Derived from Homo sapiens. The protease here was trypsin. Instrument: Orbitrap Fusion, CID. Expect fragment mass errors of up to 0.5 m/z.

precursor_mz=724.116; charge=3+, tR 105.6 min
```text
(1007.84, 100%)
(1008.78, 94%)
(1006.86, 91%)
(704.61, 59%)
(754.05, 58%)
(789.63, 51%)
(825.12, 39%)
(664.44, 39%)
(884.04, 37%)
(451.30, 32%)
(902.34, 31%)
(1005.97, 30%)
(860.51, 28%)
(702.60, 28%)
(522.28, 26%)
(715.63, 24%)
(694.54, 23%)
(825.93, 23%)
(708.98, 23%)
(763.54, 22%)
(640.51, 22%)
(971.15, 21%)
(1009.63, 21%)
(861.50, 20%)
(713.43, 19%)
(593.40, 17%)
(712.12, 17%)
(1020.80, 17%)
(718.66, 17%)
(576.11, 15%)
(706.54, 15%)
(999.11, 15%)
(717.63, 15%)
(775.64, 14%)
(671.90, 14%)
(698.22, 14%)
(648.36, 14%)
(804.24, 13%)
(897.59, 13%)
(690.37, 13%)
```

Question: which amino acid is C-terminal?
K, lysine.

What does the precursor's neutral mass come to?
(m/z − 1.00728) × 3 = 2169.326 Da.

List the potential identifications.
{"(tmtpro)-VNSLK(tmtpro)EQVAAAK(tmtpro)": "99%"}

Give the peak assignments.
451.30 [y1]; 522.28 [y2]; 576.11 [b5++]; 593.40 [y3]; 640.51 [b6++]; 664.44 [y4]; 704.61 [b7++]; 754.05 [b8++]; 763.54 [y5]; 789.63 [b9++]; 825.12 [b10++]; 860.51 [b11++]; 884.04 [y11++]; 1020.80 [y7]

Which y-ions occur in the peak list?
y1, y2, y3, y4, y5, y7 and y11.

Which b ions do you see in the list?
b5, b6, b7, b8, b9, b10 and b11.

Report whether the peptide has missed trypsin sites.
1; cleavage was missed after K5.

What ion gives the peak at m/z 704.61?
m/z 704.61 is identified as b7++, representing the first 7 residues (VNSLKEQ), charge 2+.